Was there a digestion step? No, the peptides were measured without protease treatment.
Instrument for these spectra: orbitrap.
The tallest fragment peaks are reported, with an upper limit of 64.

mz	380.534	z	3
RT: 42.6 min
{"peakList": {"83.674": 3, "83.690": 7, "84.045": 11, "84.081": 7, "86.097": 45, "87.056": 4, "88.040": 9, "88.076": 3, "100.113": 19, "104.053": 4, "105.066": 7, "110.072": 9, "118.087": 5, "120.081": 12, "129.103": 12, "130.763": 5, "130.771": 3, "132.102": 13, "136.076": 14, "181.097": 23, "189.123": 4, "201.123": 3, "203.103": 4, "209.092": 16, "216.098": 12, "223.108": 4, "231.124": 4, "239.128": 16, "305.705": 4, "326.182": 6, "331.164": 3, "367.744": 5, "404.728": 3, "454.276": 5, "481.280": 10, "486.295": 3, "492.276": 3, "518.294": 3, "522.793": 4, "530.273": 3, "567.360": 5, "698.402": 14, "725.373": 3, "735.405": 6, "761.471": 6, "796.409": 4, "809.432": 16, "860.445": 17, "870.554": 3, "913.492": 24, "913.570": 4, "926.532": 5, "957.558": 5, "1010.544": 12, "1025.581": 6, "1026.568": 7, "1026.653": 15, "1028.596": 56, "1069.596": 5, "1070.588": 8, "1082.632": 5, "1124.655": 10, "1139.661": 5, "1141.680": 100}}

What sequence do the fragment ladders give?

Charge 3+ and m/z 380.534 put the neutral mass of the precursor at 1138.580 Da.

y fragments, read from the C-terminus, starting with one water and one proton (19.018):
y1 118.087: +99.069 = V
y2 189.123: +71.036 = A
y3 326.182: +137.059 = H
y4 454.276: +128.094 = K
y5 567.360: +113.084 = L/I
y6 698.402: +131.042 = M
y8 913.492: +215.090 = a mass that would fit N + T, or Q + S
y9 1010.544: +97.052 = P
Delta (MH+ - last y): 129.04 = E

Together the steps give EP[215.090]MLKHAV, with each open stretch written as its mass. Each L may be isoleucine.

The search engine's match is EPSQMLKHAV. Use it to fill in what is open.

215.090 Da is SQ, whose residues add up to 215.091.
Calculated mass 1138.580 Da; observed 1138.580 Da.

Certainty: confident, 99%
Peak assignments:
* 86.10 = Imm-L/I
* 913.49 = y8
* 209.09 = b2-H2O
* 809.43 = y7-NH3
* 698.40 = y6
* 1010.54 = y9
* 84.05 = Imm-E-H2O
* 110.07 = Imm-H
* 84.08 = Imm-K-NH3
* 326.18 = y3
* 118.09 = y1
* 454.28 = y4
* 567.36 = y5
* 189.12 = y2
* 104.05 = Imm-M
* 796.41 = b7-H2O